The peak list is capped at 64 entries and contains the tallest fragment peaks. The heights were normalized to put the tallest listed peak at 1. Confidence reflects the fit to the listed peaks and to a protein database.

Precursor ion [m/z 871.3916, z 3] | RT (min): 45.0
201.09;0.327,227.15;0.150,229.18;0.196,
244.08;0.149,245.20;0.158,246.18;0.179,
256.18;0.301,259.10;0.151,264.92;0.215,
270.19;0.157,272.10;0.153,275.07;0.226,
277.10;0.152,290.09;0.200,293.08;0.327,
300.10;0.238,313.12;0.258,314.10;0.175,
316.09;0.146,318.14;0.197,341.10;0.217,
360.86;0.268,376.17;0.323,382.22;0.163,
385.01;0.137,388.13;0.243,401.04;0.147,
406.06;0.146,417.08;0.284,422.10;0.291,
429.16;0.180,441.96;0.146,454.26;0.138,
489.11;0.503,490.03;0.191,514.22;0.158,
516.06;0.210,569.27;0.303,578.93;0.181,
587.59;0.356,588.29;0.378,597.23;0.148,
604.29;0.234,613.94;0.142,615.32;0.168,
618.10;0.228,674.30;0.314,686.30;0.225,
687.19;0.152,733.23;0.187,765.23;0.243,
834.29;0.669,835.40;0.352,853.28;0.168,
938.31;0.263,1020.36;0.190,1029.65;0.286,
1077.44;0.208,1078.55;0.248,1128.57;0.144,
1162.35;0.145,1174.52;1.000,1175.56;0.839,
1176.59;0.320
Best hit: ALAEC[Carbamidomethyl]EPVYEEM[Oxidation]PGWTEDITGAK, probability 0.99
Modified residues: carbamidomethylation on C5 and oxidation on M12; Elemental formula: C113H170N26O41S2; Bond coverage: 13 of 22; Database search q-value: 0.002; From protein: Adenylosuccinate synthetase (purA, P29726); Location: 362-384; Order not shown by the fragments: A1-A3, C5-E6, P7-E10, E11-M12, G21-K23
Peaks accounted for:
275.07 → y3
376.17 → y4
489.11 → y5
245.20 → y5^2
604.29 → y6
733.23 → y7
834.29 → y8
1020.36 → y9
1077.44 → y10
1174.52 → y11
587.59 → y11^2
256.18 → b3
385.01 → b4
674.30 → b6
1162.35 → b10
490.03 → y5+i
835.40 → y8+i
1175.56 → y11+i

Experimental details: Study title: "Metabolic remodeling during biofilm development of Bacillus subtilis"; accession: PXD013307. The biological source of the sample is Bacillus subtilis subsp. subtilis NCIB 3610 = ATCC 6051 = DSM 10. Experimental condition: strain: NCIB 3610; material: pellicle biofilm cells; time: 28 h. The protein sample was treated with trypsin for digestion. Method used for fragmentation: HCD. Fragment tolerance: 0.5 m/z.